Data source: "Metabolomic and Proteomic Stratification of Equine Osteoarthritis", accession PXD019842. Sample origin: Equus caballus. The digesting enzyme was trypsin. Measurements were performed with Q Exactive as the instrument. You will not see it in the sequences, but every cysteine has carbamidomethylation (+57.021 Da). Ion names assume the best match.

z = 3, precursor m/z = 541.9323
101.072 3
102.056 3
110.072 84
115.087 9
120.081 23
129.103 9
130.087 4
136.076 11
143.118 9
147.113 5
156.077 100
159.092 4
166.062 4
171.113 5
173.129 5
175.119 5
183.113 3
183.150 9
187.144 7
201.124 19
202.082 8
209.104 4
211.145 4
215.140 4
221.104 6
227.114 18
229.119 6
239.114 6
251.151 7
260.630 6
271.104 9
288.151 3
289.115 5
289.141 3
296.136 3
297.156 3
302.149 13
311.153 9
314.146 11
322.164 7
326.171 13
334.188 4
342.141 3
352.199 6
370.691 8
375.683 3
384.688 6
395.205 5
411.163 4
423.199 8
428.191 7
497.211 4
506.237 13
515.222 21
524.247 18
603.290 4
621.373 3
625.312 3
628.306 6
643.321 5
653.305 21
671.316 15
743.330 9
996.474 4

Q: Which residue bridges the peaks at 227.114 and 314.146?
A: gap=87.032; residue=serine (S); residue mass=87.032

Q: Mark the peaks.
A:
* 110.07 = imm(H)
* 120.08 = imm(F)
* 156.08 = y1
* 173.13 = internal LS-CO
* 183.11 = internal LS-H2O
* 183.15 = internal PL-CO
* 201.12 = internal LS
* 202.08 = internal SN
* 209.10 = y2-H2O
* 211.15 = internal PL
* 221.10 = internal HT-H2O
* 227.11 = y2
* 229.12 = internal DI
* 239.11 = internal HT
* 251.15 = internal IH
* 271.10 = internal SNS-H2O
* 289.12 = internal SNS
* 296.14 = y3-H2O
* 314.15 = y3
* 326.17 = internal PLD
* 334.19 = internal IHT-H2O
* 352.20 = internal IHT
* 375.68 = b7-H2O^2+
* 384.69 = b7^2+
* 395.21 = a4
* 411.16 = y4-NH3
* 423.20 = b4
* 428.19 = y4
* 497.21 = y5-H2O
* 506.24 = b5-H2O
* 515.22 = y5
* 524.25 = b5
* 628.31 = y6
* 643.32 = a6
* 653.31 = b6-H2O
* 671.32 = b6
* 743.33 = y7
* 996.47 = b9

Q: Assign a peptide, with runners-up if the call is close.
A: GDIHTFPLDLSNSAH (near certain)

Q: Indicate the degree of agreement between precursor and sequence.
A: Error in ppm: +3.8 (calculated m/z 541.9302).

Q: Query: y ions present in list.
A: y1, y2, y3, y4, y5, y6 and y7.